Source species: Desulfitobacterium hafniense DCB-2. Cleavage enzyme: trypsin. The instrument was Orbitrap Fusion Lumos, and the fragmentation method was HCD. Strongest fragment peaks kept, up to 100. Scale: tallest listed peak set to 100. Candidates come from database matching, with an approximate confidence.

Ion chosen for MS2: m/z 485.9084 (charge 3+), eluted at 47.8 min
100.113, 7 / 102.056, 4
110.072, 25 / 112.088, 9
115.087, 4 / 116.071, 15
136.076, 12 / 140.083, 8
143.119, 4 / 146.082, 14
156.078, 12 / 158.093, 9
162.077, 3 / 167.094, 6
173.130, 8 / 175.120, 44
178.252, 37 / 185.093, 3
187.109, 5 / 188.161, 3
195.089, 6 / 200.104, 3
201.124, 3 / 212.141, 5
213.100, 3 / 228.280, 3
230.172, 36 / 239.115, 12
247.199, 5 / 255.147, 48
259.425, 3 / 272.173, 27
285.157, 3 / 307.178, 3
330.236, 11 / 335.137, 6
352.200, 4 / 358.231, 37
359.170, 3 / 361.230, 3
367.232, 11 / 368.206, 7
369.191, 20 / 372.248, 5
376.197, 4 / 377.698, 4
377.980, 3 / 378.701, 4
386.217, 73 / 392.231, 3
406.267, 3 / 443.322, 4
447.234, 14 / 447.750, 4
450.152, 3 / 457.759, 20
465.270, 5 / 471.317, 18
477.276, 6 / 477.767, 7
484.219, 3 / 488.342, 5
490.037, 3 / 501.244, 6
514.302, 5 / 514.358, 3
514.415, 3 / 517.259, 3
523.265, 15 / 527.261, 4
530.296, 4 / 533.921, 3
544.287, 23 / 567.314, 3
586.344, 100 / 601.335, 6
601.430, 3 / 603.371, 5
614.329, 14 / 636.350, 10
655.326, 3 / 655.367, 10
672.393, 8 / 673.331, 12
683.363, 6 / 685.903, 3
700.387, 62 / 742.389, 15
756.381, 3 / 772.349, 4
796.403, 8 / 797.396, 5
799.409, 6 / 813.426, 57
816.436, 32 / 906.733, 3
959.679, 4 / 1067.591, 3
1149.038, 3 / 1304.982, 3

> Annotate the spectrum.
| m/z | ion |
|---|---|
| 175.120 | y1 |
| 376.197 | y3 |
| 447.234 | y4 |
| 544.287 | y5 |
| 673.331 | y6 |
| 239.115 | b2 |
| 352.200 | b3 |
| 523.265 | b5 |
| 636.350 | b6 |
| 158.093 | y1-NH3 |
| 359.170 | y3-NH3 |
| 527.261 | y5-NH3 |
| 655.326 | y6-H2O |
| 102.056 | imm E |
| 110.072 | imm H |
| 112.088 | imm R-NH3 |

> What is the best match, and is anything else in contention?
THLGNIM(ox)EPANSR, 99%

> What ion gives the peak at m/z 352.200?
Ion b3 is the peak at m/z 352.200: the first 3 residues (THL), charge 1+.

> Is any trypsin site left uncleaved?
No.

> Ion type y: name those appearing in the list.
y1, y3, y4, y5 and y6.